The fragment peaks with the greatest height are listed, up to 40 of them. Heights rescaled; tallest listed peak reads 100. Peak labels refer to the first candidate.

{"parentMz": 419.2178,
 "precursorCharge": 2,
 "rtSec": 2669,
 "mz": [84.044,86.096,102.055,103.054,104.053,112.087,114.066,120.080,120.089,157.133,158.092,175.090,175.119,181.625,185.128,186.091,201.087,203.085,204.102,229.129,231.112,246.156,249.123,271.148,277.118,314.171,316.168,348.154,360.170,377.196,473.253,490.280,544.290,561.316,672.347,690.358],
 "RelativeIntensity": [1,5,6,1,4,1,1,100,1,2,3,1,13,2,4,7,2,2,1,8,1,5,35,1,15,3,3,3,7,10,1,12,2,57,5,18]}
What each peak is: y1 175.119, y2 246.156, y3 377.196, y4 490.280, y5 561.316, y6 690.358, b2 277.118, b3 348.154, y1-NH3 158.092, y2-NH3 229.129, y3-NH3 360.170, y4-NH3 473.253, y5-NH3 544.290, y6-H2O 672.347, a2 249.123, int. AL-CO 157.133, int. MA-CO 175.090, int. AL 185.128, int. EA 201.087, int. MA 203.085, int. EAL 314.171, int. ALM 316.168, imm. E-H2O 84.044, imm. L/I 86.096, imm. E 102.055, imm. M 104.053, imm. R-NH3 112.087, imm. F 120.080
Best hit: FEALMAR
Probability: 0.99
Also possible: none
Modified residues: none
Formula: C37H60N10O10S
Monoisotopic mass: 836.4215 Da
Bonds covered: 6 of 6
Protein match: Protein CHLORORESPIRATORY REDUCTION 41, chloroplastic (CRR41, Q9C685)
Taxon: Arabidopsis thaliana
Observed mass: 836.421 Da

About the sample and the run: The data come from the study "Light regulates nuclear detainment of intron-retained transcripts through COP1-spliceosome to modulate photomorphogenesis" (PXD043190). The sample was prepared from Arabidopsis thaliana. Peptides were generated by digestion with trypsin. Instrument used: Orbitrap Fusion. Fragmentation used: HCD.